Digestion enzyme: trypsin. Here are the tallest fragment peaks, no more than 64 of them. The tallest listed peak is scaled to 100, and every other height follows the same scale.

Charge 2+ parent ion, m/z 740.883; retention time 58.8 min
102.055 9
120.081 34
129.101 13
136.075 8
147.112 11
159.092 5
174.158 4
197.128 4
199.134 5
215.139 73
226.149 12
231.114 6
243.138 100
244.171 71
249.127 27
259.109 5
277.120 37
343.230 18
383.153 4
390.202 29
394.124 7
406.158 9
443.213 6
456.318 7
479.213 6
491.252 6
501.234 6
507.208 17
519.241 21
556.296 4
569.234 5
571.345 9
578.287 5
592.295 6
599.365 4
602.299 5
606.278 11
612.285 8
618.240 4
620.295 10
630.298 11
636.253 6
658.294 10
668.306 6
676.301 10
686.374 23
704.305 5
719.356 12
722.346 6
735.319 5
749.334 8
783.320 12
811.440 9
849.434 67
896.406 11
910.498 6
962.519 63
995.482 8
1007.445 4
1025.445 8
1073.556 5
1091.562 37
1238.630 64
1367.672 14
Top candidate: IEFELYDDIVPK [very strong]
Modified residues: none | Chemical formula: C70H105N13O22 | Share of listed intensity explained: 59%
Fragment matches: 102.055 imm E, 120.081 imm F, 129.101 y(1)-H2O, 136.075 imm Y, 147.112 y(1), 197.128 internal VP, 215.139 a(2), 259.109 internal EF-H2O, 277.120 internal EF, 343.230 y(3), 390.202 b(3), 394.124 internal YDD, 406.158 internal EFE, 443.213 internal DDIV, 456.318 y(4), 491.252 a(4), 501.234 b(4)-H2O, 507.208 internal LYDD, 519.241 b(4), 571.345 y(5), 686.374 y(6), 849.434 y(7), 962.519 y(8), 1025.445 b(8), 1073.556 y(9)-H2O, 1091.562 y(9), 1238.630 y(10), 1367.672 y(11)